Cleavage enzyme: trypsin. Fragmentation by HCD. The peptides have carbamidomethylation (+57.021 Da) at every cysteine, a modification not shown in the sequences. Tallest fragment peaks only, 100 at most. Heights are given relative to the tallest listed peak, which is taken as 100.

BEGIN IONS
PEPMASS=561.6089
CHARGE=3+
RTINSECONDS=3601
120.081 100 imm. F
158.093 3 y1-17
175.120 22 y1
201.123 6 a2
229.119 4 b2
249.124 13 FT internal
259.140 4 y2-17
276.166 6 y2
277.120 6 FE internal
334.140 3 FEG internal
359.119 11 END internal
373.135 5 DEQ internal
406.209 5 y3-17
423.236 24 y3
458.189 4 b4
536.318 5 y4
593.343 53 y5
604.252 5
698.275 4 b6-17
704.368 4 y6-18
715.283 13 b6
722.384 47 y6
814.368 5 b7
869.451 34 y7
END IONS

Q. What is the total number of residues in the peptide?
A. Length: 14 residues.

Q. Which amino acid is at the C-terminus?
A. R, arginine.

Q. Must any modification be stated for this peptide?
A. No modifications to list.

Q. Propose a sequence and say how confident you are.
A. VENDEQVFEGIFTR 99%

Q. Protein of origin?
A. Cyclic di-AMP receptor B (darB, O31698), residues 118 to 131.

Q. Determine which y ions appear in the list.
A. y1, y2, y3, y4, y5, y6 and y7.

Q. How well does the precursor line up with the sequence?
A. Taking 561.6055 as the calculated m/z, the error equals +6.0 ppm.